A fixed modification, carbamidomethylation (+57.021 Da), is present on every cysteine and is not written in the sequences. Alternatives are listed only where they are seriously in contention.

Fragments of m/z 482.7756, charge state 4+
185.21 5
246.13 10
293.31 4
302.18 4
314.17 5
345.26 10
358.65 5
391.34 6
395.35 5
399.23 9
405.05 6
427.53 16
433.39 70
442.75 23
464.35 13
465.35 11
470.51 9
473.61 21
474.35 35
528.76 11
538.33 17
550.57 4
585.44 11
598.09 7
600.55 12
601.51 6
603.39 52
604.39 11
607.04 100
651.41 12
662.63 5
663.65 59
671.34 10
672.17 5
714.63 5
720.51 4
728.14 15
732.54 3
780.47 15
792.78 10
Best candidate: RKDITIKEDLIEEVAR
ID confidence: very high, 99%
Mods: none | Chemical formula: C83H146N24O28 | Calculated monoisotopic mass: 1927.0738 Da | Error: -0.3 ppm | Intensity explained: 54% | Bond coverage: 6 of 15 | Neutral mass: 1927.073 Da
What each peak is:
- y2, 246.13
- y5++, 302.18
- y3, 345.26
- y6++, 358.65
- b11+++, 442.75
- y4, 474.35
- b9++, 550.57
- b10-H2O++, 598.09
- y5, 603.39
- y5 13C, 604.39
- b10++, 607.04
- b11++, 663.65
- b12++, 728.14
- b13++, 792.78

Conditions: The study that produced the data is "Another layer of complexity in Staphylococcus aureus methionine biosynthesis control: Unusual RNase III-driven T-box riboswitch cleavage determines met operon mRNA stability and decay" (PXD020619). Taxon: Staphylococcus aureus subsp. aureus str. Newman. Experimental condition: strain: Newman; material: cells; medium: chemically defined medium without methionine; treatment: methionine addition after methionine deprivation; dose: 10 mM methionine. Digestion of the proteins employed trypsin. Expect fragment mass errors of up to 0.5 m/z.